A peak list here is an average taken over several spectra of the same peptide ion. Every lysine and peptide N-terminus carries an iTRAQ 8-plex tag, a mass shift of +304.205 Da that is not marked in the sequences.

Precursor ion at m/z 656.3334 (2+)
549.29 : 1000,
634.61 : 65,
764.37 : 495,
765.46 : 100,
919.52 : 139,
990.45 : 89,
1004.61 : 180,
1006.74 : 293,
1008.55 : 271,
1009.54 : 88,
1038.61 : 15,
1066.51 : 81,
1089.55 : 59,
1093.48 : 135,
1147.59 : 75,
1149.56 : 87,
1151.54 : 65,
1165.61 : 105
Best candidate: EDAANNFAR
ID confidence: 90%
Molecular formula: C48[13C]7H86N17[15N]O19; Monoisotopic mass: 1310.6522 Da; Bond coverage: 3 of 8
Assigned peaks:
549.29 : 1000 (b2),
634.61 : 65 (unassigned),
764.37 : 495 (unassigned),
765.46 : 100 (unassigned),
919.52 : 139 (b6),
990.45 : 89 (unassigned),
1004.61 : 180 (unassigned),
1006.74 : 293 (unassigned),
1008.55 : 271 (unassigned),
1009.54 : 88 (unassigned),
1038.61 : 15 (a7),
1066.51 : 81 (b7),
1089.55 : 59 (unassigned),
1093.48 : 135 (unassigned),
1147.59 : 75 (unassigned),
1149.56 : 87 (unassigned),
1151.54 : 65 (unassigned),
1165.61 : 105 (unassigned)

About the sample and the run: The specimen is from Arabidopsis thaliana. The technique used to fragment the peptides was CID. Fragment tolerance: 0.5 m/z.